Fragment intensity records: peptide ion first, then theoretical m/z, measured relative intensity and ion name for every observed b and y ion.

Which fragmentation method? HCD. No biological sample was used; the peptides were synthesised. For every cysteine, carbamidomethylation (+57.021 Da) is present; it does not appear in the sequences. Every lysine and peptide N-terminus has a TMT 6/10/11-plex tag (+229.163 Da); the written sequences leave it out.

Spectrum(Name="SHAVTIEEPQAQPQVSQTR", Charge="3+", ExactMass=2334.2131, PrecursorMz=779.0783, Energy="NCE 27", msms={175.119: (20, "y_1"), 263.153: (20, "b_3(2+)"), 276.167: (40, "y_2"), 312.687: (60, "b_4(2+)"), 363.211: (250, "b_5(2+)"), 404.225: (30, "y_3"), 408.222: (320, "y_7(2+)"), 419.753: (80, "b_6(2+)"), 454.261: (40, "b_2"), 472.251: (20, "y_8(2+)"), 484.274: (460, "b_7(2+)"), 491.257: (220, "y_4"), 525.298: (70, "b_3"), 548.795: (700, "b_8(2+)"), 590.326: (70, "y_5"), 597.322: (100, "b_9(2+)"), 620.326: (970, "y_11(2+)"), 624.367: (190, "b_4"), 661.351: (300, "b_10(2+)"), 684.847: (30, "y_12(2+)"), 696.870: (280, "b_11(2+)"), 718.384: (30, "y_6"), 725.414: (110, "b_5"), 760.899: (260, "b_12(2+)"), 815.437: (1000, "y_7"), 838.498: (120, "b_6"), 873.455: (30, "b_14(2+)"), 922.989: (20, "b_15(2+)"), 943.496: (170, "y_8"), 967.541: (150, "b_7"), 1014.533: (160, "y_9"), 1096.584: (490, "b_8"), 1142.591: (30, "y_10"), 1239.644: (240, "y_11"), 1321.695: (10, "b_10"), 1368.687: (20, "y_12"), 1392.732: (20, "b_11"), 1497.729: (20, "y_13"), 1520.791: (30, "b_12")})

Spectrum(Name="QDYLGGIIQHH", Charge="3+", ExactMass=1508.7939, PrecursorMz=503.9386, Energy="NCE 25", msms={156.077: (340, "y_1"), 267.643: (160, "y_4(2+)"), 293.136: (170, "y_2"), 324.185: (70, "y_5(2+)"), 352.696: (170, "y_6(2+)"), 381.206: (320, "y_7(2+)"), 421.194: (80, "y_3"), 437.748: (70, "y_8(2+)"), 473.256: (400, "b_2"), 534.278: (440, "y_4"), 636.319: (1000, "b_3"), 647.362: (50, "y_5"), 704.384: (120, "y_6"), 749.403: (180, "b_4"), 761.405: (590, "y_7"), 806.425: (90, "b_5"), 863.446: (400, "b_6"), 874.489: (60, "y_8"), 976.530: (140, "b_7")})

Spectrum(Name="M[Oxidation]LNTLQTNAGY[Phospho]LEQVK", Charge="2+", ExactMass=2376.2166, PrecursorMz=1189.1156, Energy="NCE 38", msms={376.276: (1000, "y_1"), 377.206: (230, "b_1"), 475.344: (460, "y_2"), 490.290: (80, "b_2"), 603.403: (360, "y_3"), 705.380: (130, "b_4"), 732.445: (240, "y_4"), 818.464: (110, "b_5"), 845.529: (190, "y_5"), 946.523: (80, "b_6"), 1047.571: (40, "b_7"), 1088.559: (40, "y_6"), 1145.581: (140, "y_7"), 1161.614: (30, "b_8"), 1216.618: (100, "y_8"), 1232.651: (40, "b_9"), 1330.661: (100, "y_9"), 1431.708: (100, "y_10"), 1672.851: (20, "y_12"), 1887.942: (20, "y_14")})

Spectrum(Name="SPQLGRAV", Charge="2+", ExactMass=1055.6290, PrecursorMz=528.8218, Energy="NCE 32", msms={118.086: (70, "y_1"), 189.123: (190, "y_2"), 317.202: (960, "b_1"), 370.724: (100, "y_7(2+)"), 402.246: (80, "y_4"), 434.764: (990, "b_6(2+)"), 470.282: (270, "b_7(2+)"), 515.330: (100, "y_5"), 542.314: (500, "b_3"), 643.389: (30, "y_6"), 655.398: (290, "b_4"), 712.419: (130, "b_5"), 740.441: (1000, "y_7")})

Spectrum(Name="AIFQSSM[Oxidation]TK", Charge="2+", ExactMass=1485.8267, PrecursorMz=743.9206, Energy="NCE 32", msms={301.207: (875, "b_1"), 376.276: (875, "y_1"), 414.291: (1000, "b_2"), 477.323: (375, "y_2"), 561.360: (625, "b_3"), 689.418: (500, "b_4"), 776.450: (250, "b_5"), 798.423: (250, "y_5"), 863.482: (125, "b_6"), 1073.550: (250, "y_7")})

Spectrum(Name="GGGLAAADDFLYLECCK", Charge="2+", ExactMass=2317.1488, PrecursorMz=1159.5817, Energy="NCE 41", msms={287.192: (230, "b_1"), 344.213: (220, "b_2"), 376.276: (430, "y_1"), 401.235: (720, "b_3"), 514.319: (900, "b_4"), 536.306: (320, "y_2"), 585.356: (1000, "b_5"), 656.393: (570, "b_6"), 696.337: (350, "y_3"), 727.430: (150, "b_7"), 825.380: (200, "y_4"), 842.457: (380, "b_8"), 938.464: (180, "y_5"), 957.484: (840, "b_9"), 1101.527: (90, "y_6"), 1104.552: (280, "b_10"), 1214.611: (30, "y_7"), 1217.636: (120, "b_11"), 1361.679: (30, "y_8"), 1380.700: (30, "b_12")})

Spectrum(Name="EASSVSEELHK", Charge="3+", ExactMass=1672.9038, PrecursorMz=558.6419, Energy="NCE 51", msms={257.171: (240, "y_2(2+)"), 359.213: (410, "b_1"), 376.276: (1000, "y_1"), 430.250: (320, "b_2"), 513.335: (280, "y_2"), 517.282: (530, "b_3"), 604.314: (690, "b_4"), 626.419: (30, "y_3"), 703.382: (180, "b_5"), 790.414: (150, "b_6"), 919.457: (60, "b_7"), 1048.500: (20, "b_8")})

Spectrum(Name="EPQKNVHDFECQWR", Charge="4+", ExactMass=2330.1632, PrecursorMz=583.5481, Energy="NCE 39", msms={175.119: (120, "y_1"), 359.213: (240, "b_1"), 361.198: (60, "y_2"), 431.256: (60, "b_7(3+)"), 456.266: (20, "b_2"), 469.598: (320, "b_8(3+)"), 471.295: (340, "b_4(2+)"), 489.257: (50, "y_3"), 518.621: (30, "b_9(3+)"), 528.316: (1000, "b_5(2+)"), 561.635: (70, "b_10(3+)"), 577.850: (570, "b_6(2+)"), 584.324: (170, "b_3"), 589.246: (70, "y_8(2+)"), 614.978: (20, "b_11(3+)"), 646.380: (30, "b_7(2+)"), 649.287: (190, "y_4"), 658.326: (40, "y_13(3+)"), 703.893: (60, "b_8(2+)"), 778.330: (130, "y_5"), 841.949: (20, "b_10(2+)"), 925.398: (200, "y_6"), 1040.425: (210, "y_7"), 1177.484: (40, "y_8")})